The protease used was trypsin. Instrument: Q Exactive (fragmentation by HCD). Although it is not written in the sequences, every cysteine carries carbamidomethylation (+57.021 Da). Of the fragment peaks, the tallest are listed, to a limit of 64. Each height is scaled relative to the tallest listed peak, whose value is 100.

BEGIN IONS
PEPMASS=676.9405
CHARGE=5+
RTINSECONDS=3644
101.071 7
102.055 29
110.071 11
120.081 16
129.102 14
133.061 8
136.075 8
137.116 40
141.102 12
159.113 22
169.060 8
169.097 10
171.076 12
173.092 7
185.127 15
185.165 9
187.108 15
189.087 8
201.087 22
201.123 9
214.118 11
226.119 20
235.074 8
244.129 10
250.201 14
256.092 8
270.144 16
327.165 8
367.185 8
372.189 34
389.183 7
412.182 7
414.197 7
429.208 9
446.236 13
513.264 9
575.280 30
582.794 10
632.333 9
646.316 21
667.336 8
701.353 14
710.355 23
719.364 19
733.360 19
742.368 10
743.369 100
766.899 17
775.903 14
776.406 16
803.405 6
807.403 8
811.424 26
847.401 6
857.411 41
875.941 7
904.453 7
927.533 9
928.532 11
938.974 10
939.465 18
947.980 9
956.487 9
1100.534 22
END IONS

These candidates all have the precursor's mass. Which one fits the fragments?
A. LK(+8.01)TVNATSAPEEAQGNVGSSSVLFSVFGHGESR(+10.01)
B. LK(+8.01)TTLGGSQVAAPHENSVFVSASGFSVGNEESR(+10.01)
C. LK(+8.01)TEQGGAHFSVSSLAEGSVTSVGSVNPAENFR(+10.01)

C.

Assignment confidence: 98%
Ion assignments: 743.369 y6 | 857.411 y7 | 372.189 y6++ | 575.280 y4 | 102.055 imm(E) | 811.424 b16++ | 710.355 b14-H2O++ | 159.113 internal SV-CO | 201.087 internal AE | 1100.534 y10 | 646.316 y5 | 226.119 internal GSV-H2O | 719.364 b14++ | 939.465 y8-NH3 | 766.899 b15-H2O++ | 120.081 imm(F) | 776.406 b8-NH3 | 187.108 internal SV | 185.127 y1 | 775.903 b15++ | 250.201 b2 | 446.236 y3 | 141.102 internal PA-CO | 171.076 internal TS-H2O | 214.118 internal VN | 110.071 imm(H) | 169.097 internal PA | 244.129 internal GSV | 582.794 b11++ | 938.974 b19-H2O++ | 632.333 b12++ | 429.208 y7++ | 956.487 y8 | 947.980 b19++ | 201.123 internal SL | 189.087 internal TS | 807.403 y16-NH3++ | 667.336 b13-NH3++ | 904.453 b18++ | 875.941 b17++ | 173.092 internal AE-CO | 412.182 internal NPAE | 101.071 imm(Q)